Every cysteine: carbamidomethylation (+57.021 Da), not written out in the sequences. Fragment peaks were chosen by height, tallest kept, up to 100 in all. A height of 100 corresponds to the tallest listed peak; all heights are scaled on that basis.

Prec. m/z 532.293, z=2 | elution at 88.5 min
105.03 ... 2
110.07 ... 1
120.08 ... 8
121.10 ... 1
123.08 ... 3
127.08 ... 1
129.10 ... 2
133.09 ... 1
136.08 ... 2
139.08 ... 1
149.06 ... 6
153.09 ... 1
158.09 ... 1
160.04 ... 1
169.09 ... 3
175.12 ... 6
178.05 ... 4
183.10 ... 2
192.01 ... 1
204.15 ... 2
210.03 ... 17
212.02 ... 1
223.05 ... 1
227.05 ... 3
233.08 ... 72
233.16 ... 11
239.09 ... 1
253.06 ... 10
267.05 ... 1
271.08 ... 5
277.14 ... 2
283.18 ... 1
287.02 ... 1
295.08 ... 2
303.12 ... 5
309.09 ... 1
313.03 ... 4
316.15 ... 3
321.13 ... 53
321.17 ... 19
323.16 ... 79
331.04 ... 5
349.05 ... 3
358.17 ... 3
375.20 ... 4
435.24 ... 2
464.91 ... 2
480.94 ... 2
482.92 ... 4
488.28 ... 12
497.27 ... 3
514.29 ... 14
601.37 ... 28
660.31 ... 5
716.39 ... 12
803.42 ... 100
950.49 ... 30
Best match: LFSDIIAER - very high, 99%
PTMs: none; Molecular formula: C48H78N12O15; Bonds covered: 7 of 8; Protein match: Complex III subunit 9 (CHLRE_11g468950v5, A8JC51); Position in protein: 51-59; Neutral mass: 1062.571 Da
Fragment matches: y1 = 175.12 | y3 = 375.20 | y4 = 488.28 | y5 = 601.37 | y6 = 716.39 | y7 = 803.42 | y8 = 950.49 | y1-17 = 158.09 | y3-17 = 358.17 | a2 = 233.16 | internal-SDI = 316.15 | immonium F = 120.08

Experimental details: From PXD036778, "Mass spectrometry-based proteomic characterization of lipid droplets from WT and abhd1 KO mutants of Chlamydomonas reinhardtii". The origin of the sample is Chlamydomonas reinhardtii. Experimental condition: material: isolated lipid droplets; treatment: nitrogen starvation; genotype: wild type. The proteins underwent trypsin digestion. The instrument used was Q Exactive HF.